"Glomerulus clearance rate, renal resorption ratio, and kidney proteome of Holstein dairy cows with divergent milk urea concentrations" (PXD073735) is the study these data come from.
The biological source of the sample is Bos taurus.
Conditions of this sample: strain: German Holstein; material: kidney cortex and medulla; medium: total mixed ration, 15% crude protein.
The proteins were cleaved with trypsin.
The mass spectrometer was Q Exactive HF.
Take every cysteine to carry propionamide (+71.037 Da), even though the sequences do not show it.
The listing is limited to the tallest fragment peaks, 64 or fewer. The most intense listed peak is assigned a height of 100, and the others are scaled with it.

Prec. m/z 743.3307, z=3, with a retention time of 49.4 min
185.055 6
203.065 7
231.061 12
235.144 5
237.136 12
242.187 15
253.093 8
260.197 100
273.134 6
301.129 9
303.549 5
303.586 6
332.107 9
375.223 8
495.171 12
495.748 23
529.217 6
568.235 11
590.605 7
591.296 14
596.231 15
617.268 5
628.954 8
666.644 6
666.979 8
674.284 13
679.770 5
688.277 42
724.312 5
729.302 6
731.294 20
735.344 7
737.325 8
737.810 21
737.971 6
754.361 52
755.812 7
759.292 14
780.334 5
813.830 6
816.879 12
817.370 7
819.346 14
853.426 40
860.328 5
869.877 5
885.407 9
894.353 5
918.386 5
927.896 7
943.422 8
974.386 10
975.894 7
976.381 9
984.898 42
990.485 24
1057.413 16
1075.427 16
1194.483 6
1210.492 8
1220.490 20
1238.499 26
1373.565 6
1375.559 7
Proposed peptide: DDLDHYTNTYHVYSEDLK (prob. 99%)
Molecular formula: C98H138N24O36
Calculated monoisotopic mass: 2226.9706 Da
Matched intensity: 86%
Cleavages seen: 14 of 17
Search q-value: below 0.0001
Observed mass: 2226.970 Da
Order not fixed by the main ion series: S14-E15, L17-K18
Peak annotations: a2 (203.065); b2 (231.061); HV internal (237.136); y2-H2O (242.187); DH internal (253.093); y2 (260.197); HY-CO internal (273.134); HY internal (301.129); SED internal (332.107); y3 (375.223); YSED internal (495.171); y8(2+) (495.748); b9-H2O(2+) (529.217); a5 (568.235); y5 (591.296); b5 (596.231); y15(3+) (628.954); y16(3+) (666.644); y16(3+) 13C (666.979); b11-NH3(2+) (679.770); b11(2+) (688.277); b12-NH3(2+) (729.302); a6 (731.294); y12(2+) (735.344); p-H2O(3+) (737.325); b12(2+) (737.810); y6 (754.361); b6 (759.292); y13(2+) (816.879); b13(2+) (819.346); y7 (853.426); b7 (860.328); y14(2+) (885.407); b15-H2O(2+) (918.386); b8 (974.386); b16-H2O(2+) (975.894); b16-NH3(2+) (976.381); b16(2+) (984.898); y8 (990.485); b9-H2O (1057.413); b9 (1075.427); a10 (1210.492); b10-H2O (1220.490); b10 (1238.499); b11 (1375.559)